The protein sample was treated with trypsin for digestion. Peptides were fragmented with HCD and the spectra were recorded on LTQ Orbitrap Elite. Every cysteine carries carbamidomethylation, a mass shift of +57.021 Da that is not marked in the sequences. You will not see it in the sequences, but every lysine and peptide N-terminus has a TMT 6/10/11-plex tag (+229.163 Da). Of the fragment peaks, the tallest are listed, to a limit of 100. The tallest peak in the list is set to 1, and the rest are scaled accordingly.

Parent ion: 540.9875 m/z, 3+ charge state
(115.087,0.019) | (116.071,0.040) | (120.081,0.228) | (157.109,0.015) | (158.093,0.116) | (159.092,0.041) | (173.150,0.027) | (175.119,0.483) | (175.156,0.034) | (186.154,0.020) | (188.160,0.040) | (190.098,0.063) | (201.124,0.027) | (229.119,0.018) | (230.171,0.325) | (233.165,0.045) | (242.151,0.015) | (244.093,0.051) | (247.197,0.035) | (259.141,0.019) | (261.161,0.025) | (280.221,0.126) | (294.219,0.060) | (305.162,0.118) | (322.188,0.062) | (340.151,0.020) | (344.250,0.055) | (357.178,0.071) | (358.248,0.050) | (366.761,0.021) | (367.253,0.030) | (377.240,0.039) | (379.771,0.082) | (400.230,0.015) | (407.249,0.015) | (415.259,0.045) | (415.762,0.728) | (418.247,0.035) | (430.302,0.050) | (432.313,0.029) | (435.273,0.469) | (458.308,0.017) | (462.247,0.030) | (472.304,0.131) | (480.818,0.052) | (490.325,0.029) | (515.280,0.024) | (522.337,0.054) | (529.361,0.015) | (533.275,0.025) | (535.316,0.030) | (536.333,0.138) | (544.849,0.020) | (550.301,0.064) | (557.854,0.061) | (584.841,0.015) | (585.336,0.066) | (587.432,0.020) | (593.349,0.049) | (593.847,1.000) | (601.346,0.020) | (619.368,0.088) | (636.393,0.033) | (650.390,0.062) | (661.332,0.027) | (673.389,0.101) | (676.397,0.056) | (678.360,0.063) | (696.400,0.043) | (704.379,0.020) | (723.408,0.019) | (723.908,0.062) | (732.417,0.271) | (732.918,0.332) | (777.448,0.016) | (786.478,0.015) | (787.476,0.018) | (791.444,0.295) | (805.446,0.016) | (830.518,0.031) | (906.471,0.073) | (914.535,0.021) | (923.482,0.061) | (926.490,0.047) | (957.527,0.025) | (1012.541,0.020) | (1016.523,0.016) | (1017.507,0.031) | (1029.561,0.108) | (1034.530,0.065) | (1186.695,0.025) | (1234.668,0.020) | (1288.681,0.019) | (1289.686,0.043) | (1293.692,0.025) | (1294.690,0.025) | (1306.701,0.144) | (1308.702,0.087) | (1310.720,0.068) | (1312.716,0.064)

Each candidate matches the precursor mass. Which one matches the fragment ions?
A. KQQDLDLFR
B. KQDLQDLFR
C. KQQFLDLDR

B, peptide KQDLQDLFR. The b and y ions that match come to 14 for A, 18 for B and 7 for C.

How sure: very high
Peak assignments:
- imm F, 120.081
- y1-H2O, 157.109
- y1-NH3, 158.093
- y1, 175.119
- internal-DL-CO, 201.124
- internal-DL, 229.119
- whole tag, 230.171
- internal-LF-CO, 233.165
- internal-LQ, 242.151
- internal-QD, 244.093
- internal-LF, 261.161
- b1^2+, 294.219
- y2-NH3, 305.162
- y2, 322.188
- internal-QDL, 357.178
- b2^2+, 358.248
- b3-NH3^2+, 407.249
- b3^2+, 415.762
- y3-NH3, 418.247
- y3, 435.273
- b4^2+, 472.304
- y4-NH3, 533.275
- precursor-NH3^3+, 535.316
- b5^2+, 536.333
- y4, 550.301
- b6-H2O^2+, 584.841
- b6-NH3^2+, 585.336
- b1, 587.432
- b6^2+, 593.847
- b7^2+, 650.390
- y5-NH3, 661.332
- y5, 678.360
- y6, 791.444
- b3, 830.518
- y7, 906.471
- y8-H2O, 1016.523
- y8-NH3, 1017.507
- y8, 1034.530
- b6, 1186.695